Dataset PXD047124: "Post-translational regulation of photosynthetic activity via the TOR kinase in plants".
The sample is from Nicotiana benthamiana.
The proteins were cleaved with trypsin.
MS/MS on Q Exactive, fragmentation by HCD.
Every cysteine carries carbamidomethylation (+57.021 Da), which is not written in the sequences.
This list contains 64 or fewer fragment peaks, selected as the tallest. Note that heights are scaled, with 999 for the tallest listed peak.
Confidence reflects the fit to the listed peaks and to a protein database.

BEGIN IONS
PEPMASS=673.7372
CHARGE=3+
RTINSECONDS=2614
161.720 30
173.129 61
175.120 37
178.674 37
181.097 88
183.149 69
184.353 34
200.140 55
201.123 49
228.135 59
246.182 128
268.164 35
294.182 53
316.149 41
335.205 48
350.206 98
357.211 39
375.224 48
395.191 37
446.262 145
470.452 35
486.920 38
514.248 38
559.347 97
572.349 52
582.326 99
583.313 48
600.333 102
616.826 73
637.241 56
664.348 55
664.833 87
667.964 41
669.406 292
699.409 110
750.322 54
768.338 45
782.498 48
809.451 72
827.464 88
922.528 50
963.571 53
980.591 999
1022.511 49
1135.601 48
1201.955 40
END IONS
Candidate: QTTVVAVQLVPTLPAINVR [0.90]
Chemical formula: C91H159N25O26
Calculated monoisotopic mass: 2018.1888 Da
Precursor error: +0.5 ppm
Cleavages seen: 8 of 18
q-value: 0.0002
Precursor neutral mass: 2018.190 Da
Order taken from the database: Q1-A6, L9-V10, P11-T12, A15-V18
Fragment annotation: y1 at 175.120, y5 at 572.349, y6 at 669.406, y6^2+ at 335.205, y7 at 782.498, y9 at 980.591, b6 at 600.333, b7 at 699.409, b8 at 827.464, y9-NH3 at 963.571, b6-H2O at 582.326, b6-NH3 at 583.313, b8-H2O at 809.451, b9-H2O at 922.528, internal TV-CO at 173.129, internal VQ-CO at 200.140, internal TV at 201.123, internal VQ at 228.135